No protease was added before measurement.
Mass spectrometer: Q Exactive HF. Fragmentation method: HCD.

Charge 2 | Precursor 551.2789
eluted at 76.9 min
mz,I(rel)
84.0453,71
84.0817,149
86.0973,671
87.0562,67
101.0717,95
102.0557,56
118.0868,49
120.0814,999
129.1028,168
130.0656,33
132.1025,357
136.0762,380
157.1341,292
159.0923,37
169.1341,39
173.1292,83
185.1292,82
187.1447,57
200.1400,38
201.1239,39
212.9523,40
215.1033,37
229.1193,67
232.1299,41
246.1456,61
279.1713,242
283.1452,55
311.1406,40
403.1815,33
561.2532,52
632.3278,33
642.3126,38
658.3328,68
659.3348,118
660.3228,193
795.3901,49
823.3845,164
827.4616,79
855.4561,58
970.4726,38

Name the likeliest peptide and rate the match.
KESSEVYFL
Probability: 99%

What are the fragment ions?
84.0453 -> immonium E-H2O, 84.0817 -> immonium K-NH3, 86.0973 -> immonium L/I, 102.0557 -> immonium E, 120.0814 -> immonium F, 132.1025 -> y1, 136.0762 -> immonium Y, 201.1239 -> internal-EV-CO, 229.1193 -> internal-EV, 279.1713 -> y2, 283.1452 -> internal-YF-CO, 311.1406 -> internal-YF, 403.1815 -> internal-SSEV, 561.2532 -> b5, 632.3278 -> a6, 642.3126 -> b6-H2O, 660.3228 -> b6, 795.3901 -> a7, 823.3845 -> b7

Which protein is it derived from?
rRNA methyltransferase 2, mitochondrial (MRM2, Q9UI43), residues 225 to 233.

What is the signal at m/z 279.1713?
The signal at m/z 279.1713 is annotated y2: the last 2 residues (FL), charge 1+.